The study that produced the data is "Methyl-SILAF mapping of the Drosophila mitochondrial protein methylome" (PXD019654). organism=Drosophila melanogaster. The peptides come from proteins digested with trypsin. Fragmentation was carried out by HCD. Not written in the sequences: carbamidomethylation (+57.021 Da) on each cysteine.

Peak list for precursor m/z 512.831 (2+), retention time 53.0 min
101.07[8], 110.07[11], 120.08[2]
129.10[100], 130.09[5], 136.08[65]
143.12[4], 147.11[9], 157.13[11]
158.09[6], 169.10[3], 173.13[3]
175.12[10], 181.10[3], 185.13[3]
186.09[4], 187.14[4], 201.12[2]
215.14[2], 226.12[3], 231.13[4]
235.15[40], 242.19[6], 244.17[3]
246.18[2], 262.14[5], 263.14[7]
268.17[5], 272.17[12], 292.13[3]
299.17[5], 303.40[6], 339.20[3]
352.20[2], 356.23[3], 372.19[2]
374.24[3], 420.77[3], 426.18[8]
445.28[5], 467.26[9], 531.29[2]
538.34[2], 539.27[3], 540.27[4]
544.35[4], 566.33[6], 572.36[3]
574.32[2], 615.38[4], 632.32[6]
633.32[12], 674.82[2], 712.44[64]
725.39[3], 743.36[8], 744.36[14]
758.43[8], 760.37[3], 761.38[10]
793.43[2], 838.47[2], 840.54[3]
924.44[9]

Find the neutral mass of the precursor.
The calculation (m/z − 1.00728) × 2 returns 1023.647 Da.

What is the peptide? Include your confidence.
ALKPAVAQVK [very high, 99%]

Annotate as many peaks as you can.
101.07 = Q immonium, 129.10 = y(1)-H2O, 130.09 = y(1)-NH3, 147.11 = y(1), 157.13 = a(2), 185.13 = b(2), 246.18 = y(2), 268.17 = internal PAV, 299.17 = internal VAQ, 339.20 = internal PAVA, 356.23 = y(3)-H2O, 374.24 = y(3), 420.77 = y(8)^2+, 445.28 = y(4), 467.26 = internal PAVAQ, 544.35 = y(5), 566.33 = internal PAVAQV, 615.38 = y(6), 712.44 = y(7), 840.54 = y(8)

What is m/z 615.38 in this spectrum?
At m/z 615.38: y(6), corresponding to the last 6 residues (AVAQVK), charge 1+.

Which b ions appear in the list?
b2.